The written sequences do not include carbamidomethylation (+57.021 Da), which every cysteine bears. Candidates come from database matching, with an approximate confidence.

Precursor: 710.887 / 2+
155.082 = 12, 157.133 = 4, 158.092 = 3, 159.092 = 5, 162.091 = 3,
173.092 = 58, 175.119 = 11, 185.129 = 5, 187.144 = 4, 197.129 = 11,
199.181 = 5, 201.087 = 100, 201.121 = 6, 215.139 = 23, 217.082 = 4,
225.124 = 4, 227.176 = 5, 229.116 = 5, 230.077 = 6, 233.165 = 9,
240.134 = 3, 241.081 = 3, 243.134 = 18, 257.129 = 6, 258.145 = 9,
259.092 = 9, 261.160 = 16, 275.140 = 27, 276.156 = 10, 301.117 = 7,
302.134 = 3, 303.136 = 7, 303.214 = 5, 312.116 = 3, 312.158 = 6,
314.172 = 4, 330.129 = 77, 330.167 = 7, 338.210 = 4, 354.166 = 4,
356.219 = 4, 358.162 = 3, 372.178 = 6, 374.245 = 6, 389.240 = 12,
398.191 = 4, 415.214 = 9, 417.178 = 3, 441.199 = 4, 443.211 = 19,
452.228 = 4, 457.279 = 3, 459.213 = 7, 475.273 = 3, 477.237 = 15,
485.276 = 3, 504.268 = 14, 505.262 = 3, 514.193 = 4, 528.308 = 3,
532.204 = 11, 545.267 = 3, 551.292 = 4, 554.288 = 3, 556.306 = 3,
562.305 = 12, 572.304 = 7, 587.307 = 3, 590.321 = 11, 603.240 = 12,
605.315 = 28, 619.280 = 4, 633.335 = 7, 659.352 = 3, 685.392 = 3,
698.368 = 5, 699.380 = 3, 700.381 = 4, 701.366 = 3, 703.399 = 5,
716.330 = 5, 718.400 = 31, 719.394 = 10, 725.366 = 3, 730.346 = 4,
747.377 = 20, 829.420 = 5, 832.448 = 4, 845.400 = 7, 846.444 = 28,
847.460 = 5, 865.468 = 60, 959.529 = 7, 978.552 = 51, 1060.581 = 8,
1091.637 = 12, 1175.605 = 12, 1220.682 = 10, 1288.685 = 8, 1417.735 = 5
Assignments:
276.16,y_2 +EK
389.24,y_3 +I
504.27,y_4 +D
605.32,y_5 +T
718.40,y_6 +L
865.47,y_7 +F
978.55,y_8 +L
1091.64,y_9 +I
1220.68,y_10 +E
201.09,b_2 +AE
330.13,b_3 +E
443.21,b_4 +I
258.15,y_2-H2O
587.31,y_5-H2O
701.37,y_6-NH3
847.46,y_7-H2O
312.12,b_3-H2O
173.09,a_2
302.13,a_3
187.14,int. LT-CO
197.13,int. LT-H2O
199.18,int. IL-CO
215.14,int. LT
217.08,int. TD
225.12,int. EI-H2O
227.18,int. IL
229.12,int. DI
233.17,int. LF-CO
241.08,int. EE-H2O
243.13,int. EI
259.09,int. EE
261.16,int. LF
312.16,int. LTD-H2O
330.17,int. LTD
338.21,int. EIL-H2O
354.17,int. EEI-H2O
356.22,int. EIL
358.16,int. DIE
372.18,int. EEI
374.25,int. ILF
477.24,int. FLTD
Sequence: AEEILFLTDIEK [fairly confident]
Modifications: none; Calculated monoisotopic mass: 1419.7497 Da; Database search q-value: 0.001; Protein match: Enolase-phosphatase E1 (A0A8R2R8M9); Protein positions: 1633-1644; Neutral mass: 1419.759 Da; Residues the ladder does not order: A1-E2, E11-K12

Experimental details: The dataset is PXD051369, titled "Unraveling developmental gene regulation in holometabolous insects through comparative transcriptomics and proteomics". Sample origin: Bombyx mori. The sample: material: whole animal; time: egg, freshly laid (white); stage: egg. Peptides were generated by digestion with trypsin. Data were collected with HCD fragmentation on Orbitrap Exploris 480.